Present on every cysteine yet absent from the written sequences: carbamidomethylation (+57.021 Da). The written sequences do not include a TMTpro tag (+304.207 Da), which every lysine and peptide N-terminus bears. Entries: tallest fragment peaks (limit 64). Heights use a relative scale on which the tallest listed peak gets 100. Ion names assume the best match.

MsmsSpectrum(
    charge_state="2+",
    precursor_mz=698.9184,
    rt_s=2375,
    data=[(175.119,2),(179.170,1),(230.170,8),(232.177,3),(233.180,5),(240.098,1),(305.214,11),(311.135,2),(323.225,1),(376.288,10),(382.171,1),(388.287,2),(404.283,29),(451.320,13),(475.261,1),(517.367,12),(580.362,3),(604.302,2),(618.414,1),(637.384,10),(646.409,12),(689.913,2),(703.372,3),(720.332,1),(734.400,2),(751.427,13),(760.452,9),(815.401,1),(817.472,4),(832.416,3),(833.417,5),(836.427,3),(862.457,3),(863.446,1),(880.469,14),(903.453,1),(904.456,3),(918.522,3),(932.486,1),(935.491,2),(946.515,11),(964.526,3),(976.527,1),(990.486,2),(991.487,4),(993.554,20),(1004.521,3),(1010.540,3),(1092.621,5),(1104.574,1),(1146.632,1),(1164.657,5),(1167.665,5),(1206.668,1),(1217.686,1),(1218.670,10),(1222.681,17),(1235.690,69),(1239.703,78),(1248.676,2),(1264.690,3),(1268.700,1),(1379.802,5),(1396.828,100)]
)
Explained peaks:
- whole tag, 305.214
- a1, 376.288
- b1, 404.283
- y1, 451.320
- b2, 517.367
- y2, 580.362
- a3, 618.414
- y3, 637.384
- b3, 646.409
- precursor-H2O++, 689.913
- y4-NH3, 734.400
- y4, 751.427
- b4, 760.452
- b5, 817.472
- y5-H2O, 862.457
- y5-NH3, 863.446
- y5, 880.469
- a6, 918.522
- b6, 946.515
- y6-NH3, 976.527
- y6, 993.554
- precursor, 1396.828
Proposed sequence: VIENGEK (prob. 0.99)
Elemental formula: C49[13C]14H107N11[15N]4O19 | Monoisotopic mass: 1395.8219 Da | Error: +0.3 ppm | Explained intensity: 51% | Taxon: Rattus norvegicus | Stretches of unproven order: none

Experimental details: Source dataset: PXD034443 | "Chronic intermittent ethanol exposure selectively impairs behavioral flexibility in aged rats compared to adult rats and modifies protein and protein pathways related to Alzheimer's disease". This sample is of Rattus norvegicus origin. Protein digestion was performed with trypsin. These spectra were measured on Q Exactive HF.